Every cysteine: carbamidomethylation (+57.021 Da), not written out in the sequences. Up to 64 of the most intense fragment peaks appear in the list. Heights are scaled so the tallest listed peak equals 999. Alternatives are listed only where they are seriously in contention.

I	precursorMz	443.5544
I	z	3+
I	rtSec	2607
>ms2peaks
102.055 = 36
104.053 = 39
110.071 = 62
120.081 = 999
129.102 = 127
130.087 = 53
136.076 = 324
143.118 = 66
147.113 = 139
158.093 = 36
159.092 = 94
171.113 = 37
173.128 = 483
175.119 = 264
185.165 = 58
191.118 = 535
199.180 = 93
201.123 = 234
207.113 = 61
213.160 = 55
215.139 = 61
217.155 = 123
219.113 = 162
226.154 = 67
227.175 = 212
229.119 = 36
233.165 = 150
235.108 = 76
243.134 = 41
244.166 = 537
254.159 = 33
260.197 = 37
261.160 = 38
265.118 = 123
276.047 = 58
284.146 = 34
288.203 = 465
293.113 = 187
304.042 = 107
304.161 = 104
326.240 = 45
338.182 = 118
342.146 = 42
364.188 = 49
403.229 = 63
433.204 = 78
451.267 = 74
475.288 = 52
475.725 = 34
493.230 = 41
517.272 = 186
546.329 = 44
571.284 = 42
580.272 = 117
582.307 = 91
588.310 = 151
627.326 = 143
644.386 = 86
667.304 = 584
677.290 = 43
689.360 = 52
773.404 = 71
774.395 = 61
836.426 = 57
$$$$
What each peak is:
y1 +R: 175.119
y2 +I: 288.203
y3 +D: 403.229
y4 +N: 517.272
y5 +A: 588.310
y6 +T: 689.360
y7 +F: 836.426
b2 +SI: 201.123
b3 +Y: 364.188
b4 +E: 493.230
y1-NH3: 158.093
y5-NH3: 571.284
a2: 173.128
imm. E: 102.055
imm. F: 120.081
imm. Y: 136.076
Peptide call: SIYEFTANDIR, probability 99%
Mods: none; Chemical formula: C59H89N15O20; Calculated monoisotopic mass: 1327.6408 Da; Cleavages seen: 9 of 10; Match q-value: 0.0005; Source protein: Glutathione peroxidase (PSYICH_LOCUS2376, A0A9P0CMV6); Protein's organism: Psylliodes chrysocephalus; Neutral mass: 1327.641 Da

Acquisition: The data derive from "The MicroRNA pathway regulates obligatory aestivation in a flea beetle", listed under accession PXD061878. The sample derives from Psylliodes chrysocephalus. Sample details: material: whole body, adult females (pool of 4). The peptides result from digestion with trypsin. Fragmentation was carried out by HCD, with Q Exactive as the instrument.